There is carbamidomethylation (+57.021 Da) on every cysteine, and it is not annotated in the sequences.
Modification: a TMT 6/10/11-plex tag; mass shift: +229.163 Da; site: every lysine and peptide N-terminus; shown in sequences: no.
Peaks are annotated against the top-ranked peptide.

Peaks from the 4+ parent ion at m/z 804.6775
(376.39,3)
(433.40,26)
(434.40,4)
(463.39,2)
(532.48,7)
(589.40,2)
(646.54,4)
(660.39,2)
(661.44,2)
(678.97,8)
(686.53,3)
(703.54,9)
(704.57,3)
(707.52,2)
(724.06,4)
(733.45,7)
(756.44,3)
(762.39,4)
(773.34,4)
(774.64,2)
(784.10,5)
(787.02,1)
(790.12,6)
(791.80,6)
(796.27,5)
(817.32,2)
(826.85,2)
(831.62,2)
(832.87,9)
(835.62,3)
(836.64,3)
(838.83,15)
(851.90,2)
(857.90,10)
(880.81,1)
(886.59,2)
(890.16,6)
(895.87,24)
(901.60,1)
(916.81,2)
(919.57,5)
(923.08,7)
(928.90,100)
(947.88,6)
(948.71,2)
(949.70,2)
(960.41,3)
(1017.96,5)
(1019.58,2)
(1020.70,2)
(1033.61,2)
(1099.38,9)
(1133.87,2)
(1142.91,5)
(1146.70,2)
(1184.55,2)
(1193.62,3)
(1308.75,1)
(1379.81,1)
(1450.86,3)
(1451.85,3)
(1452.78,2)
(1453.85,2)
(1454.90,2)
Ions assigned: y1 at 376.39, y2 at 433.40, y3 at 532.48, y4 at 646.54, y5 at 703.54, y6 at 831.62, b17(2+) at 1099.38, b18(2+) at 1142.91, b20(3+) at 838.83, b21(3+) at 857.90, b23(3+) at 928.90, y5-NH3 at 686.53, b20-H2O(3+) or b20-NH3(3+) at 832.87, b22(3+) or b14(2+) at 895.87, y2+i at 434.40, y5+i at 704.57
Candidate sequences: {"LQPLLNHLSHSYTGQDYSTQGNVGK": "confident"}
Monoisotopic mass: 3214.6777 Da; Intensity explained: 61%; Bond coverage: 8 of 24; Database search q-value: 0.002; Source protein: DNA primase large subunit (PRIM2, P49643); Protein's organism: Homo sapiens; Stretches of unproven order: L1-Y17

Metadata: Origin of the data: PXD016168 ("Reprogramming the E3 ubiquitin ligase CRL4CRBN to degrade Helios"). Sample organism: Homo sapiens. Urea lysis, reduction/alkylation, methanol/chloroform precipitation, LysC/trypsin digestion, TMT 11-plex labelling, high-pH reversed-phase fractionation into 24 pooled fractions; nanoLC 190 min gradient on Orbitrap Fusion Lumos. Sample conditions: run type: fraction series; strain: Jurkat; material: cells; health: T-cell acute lymphoblastic leukemia cell line; time: 4 hours; tmt channels: vehicle (DMSO) x3, ALV1 1 µM, ALV2 1 µM; fraction: 19. The protease here was trypsin. Instrument and fragmentation method: Orbitrap Fusion Lumos, CID. MS2 resolution: low (0.5 m/z tolerance).